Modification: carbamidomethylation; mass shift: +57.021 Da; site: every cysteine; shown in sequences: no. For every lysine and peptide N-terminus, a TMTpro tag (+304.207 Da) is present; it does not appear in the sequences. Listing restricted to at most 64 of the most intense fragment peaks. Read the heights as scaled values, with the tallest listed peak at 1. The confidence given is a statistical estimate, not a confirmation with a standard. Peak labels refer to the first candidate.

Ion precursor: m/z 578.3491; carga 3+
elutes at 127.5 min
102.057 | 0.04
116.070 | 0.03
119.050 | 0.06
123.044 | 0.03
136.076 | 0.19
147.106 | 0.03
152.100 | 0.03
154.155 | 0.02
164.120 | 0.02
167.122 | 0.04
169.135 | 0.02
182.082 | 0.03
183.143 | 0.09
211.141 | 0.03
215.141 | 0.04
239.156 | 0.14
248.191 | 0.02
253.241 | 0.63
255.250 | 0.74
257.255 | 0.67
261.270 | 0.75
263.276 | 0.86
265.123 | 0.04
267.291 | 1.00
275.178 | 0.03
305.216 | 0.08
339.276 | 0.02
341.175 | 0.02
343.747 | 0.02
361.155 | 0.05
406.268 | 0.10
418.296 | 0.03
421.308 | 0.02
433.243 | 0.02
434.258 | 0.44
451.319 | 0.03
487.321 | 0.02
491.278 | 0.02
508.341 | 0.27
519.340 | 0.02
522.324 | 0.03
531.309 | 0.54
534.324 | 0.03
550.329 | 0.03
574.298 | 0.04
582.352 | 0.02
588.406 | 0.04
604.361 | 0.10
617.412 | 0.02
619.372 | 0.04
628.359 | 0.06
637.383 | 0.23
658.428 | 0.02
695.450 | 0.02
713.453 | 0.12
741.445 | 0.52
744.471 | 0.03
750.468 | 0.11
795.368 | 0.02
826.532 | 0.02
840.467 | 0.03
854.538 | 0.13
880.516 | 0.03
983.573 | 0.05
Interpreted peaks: 451.319 y1, 508.341 y2, 637.383 y3, 750.468 y4, 434.258 b1, 531.309 b2, 628.359 b3, 741.445 b4, 854.538 b5, 983.573 b6, 619.372 y3-H2O, 713.453 a4, 826.532 a5, 305.216 tag ion
Sequence: EPPLLELEGK, probability 99%
Formula: C67[13C]14H135N13[15N]4O23; Precursor mass error: -0.8 ppm; Backbone bonds with an ion: 9 of 9; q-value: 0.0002; Residues whose order the peaks leave open: none

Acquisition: The sample analysed here came from Cricetulus griseus. Conditions of this sample: run type: fraction series; strain: CHO-K1 GS; material: cells; extract: tryptic peptides, high pH reversed-phase fraction; fraction: fraction 2. Digestion enzyme: trypsin. The peptides were measured on timsTOF Pro.